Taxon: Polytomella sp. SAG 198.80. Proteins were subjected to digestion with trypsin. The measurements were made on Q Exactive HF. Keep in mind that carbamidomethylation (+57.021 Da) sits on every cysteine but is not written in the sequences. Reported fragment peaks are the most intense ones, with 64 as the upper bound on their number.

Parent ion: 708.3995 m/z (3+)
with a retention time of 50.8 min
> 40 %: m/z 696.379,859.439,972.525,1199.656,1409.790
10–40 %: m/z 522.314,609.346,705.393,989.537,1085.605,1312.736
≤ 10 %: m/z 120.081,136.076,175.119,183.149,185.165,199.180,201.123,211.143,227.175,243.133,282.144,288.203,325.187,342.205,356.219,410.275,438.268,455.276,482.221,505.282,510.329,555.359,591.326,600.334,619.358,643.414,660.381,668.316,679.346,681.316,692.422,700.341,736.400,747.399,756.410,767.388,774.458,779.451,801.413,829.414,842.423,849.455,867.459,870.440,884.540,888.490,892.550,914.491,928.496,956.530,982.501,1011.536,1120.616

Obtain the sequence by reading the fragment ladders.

For precursor m/z 708.3995 and charge 3+: neutral mass 2122.177 Da.

Beginning at water plus a proton (19.018), read the y ions from the C-terminus:
y1 175.119: +156.101 = R
y2 288.203: +113.084 = L/I
y4 522.314: +234.111 = tentatively A + Y, or F + S, or H + P, order unknown
y5 609.346: +87.032 = S
y6 696.379: +87.033 = S
y7 859.439: +163.060 = Y
y8 972.525: +113.086 = L/I
y9 1085.605: +113.080 = L/I
y10 1199.656: +114.051 = N
y11 1312.736: +113.080 = L/I
y12 1409.790: +97.054 = P
Interval from the last y ion to the full peptide (MH+): 713.39 = a gap of unknown composition

The b series is read from the N-terminus and starts from a proton (1.007):
b2 227.175: +226.168 = a gap consistent with L/I + L/I
b3 356.219: +129.044 = E

Joining the ladders at b 356.219 and y 1409.790: 358.18 = a gap of unknown composition

Combined: {226.168}E{358.18}PLNLLYSS{234.111}LR. These steps give only the mass of each gap. Leu and Ile weigh the same, so both are written L.

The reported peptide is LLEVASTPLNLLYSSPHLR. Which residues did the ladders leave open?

LL accounts for the 226.168 gap (calc. 226.168).
VAST accounts for the 358.18 gap (calc. 358.185).
PH accounts for the 234.111 gap (calc. 234.112).
Total: 2122.179 Da calculated, 2122.177 Da from the precursor.

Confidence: high, 99%
Ions assigned:
mz,ion
175.119,y1
288.203,y2
522.314,y4
609.346,y5
696.379,y6
859.439,y7
972.525,y8
1085.605,y9
1199.656,y10
600.334,y10 2+
1312.736,y11
1409.790,y12
705.393,y12 2+
227.175,b2
356.219,b3
505.282,y4-NH3
679.346,y6-NH3
842.423,y7-NH3
199.180,a2
183.149,int PL-CO
211.143,int PL
243.133,int LE
325.187,int PLN
438.268,int PLNL
136.076,Y immonium